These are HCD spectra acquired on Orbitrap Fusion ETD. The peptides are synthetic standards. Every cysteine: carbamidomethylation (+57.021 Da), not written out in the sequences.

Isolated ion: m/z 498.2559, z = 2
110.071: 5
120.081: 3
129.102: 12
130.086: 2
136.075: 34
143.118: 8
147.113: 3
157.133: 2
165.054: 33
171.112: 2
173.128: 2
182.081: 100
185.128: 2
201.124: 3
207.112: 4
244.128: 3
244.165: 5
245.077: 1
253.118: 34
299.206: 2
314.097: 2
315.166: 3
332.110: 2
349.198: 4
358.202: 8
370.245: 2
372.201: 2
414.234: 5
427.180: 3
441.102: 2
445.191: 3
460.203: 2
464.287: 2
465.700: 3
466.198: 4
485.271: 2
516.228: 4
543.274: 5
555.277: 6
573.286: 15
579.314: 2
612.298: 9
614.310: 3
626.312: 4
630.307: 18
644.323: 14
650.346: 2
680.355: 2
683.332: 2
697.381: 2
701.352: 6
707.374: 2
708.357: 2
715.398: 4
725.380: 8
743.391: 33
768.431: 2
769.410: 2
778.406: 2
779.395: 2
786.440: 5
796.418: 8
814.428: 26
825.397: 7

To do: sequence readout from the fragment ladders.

Precursor record: m/z 498.2559 | charge 2+ | neutral mass 994.497 Da.

Take water plus a proton (19.018) as the start and read the y series from the C-terminus:
y1 182.081: +163.063 = Y
y2 253.118: +71.037 = A
y 825.397: +572.279 = residues left unassigned
Remainder from the last y ion to MH+: 170.11 = maybe A + V, or G + L/I; order not shown

Take a proton (1.007) as the start and read the b series from the N-terminus:
b2 171.112: +170.105 = maybe A + V, or G + L/I; order not shown
b3 299.206: +128.094 = K
b4 414.234: +115.028 = D
b5 543.274: +129.040 = E
b6 630.307: +87.033 = S
b7 743.391: +113.084 = L/I
b8 814.428: +71.037 = A
The last b ion falls 163.07 short of MH+ minus water, which corresponds to Y

Putting the steps together: [170.105]KDESLAY. This is not a full sequence. Leu and Ile weigh the same, so both are written L.

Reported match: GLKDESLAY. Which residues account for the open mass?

170.105 = GL (calculated 170.106)
Total: 994.497 Da calculated, 994.497 Da from the precursor.

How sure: secure, 99%
Identified fragments: 182.081: y1, 253.118: y2, 136.075: imm Y, 743.391: b7, 814.428: b8, 630.307: b6, 612.298: b6-18, 143.118: a2, 725.380: b7-18, 796.418: b8-18, 825.397: y7, 543.274: b5, 414.234: b4, 786.440: a8, 715.398: a7, 201.124: int. SL, 244.128: int. KD, 445.191: int. DESL, 171.112: b2, 173.128: int. SL-28, 332.110: int. DES, 460.203: int. KDES, 314.097: int. DES-18, 372.201: b7^2, 185.128: int. LA, 299.206: b3, 157.133: int. LA-28, 245.077: int. DE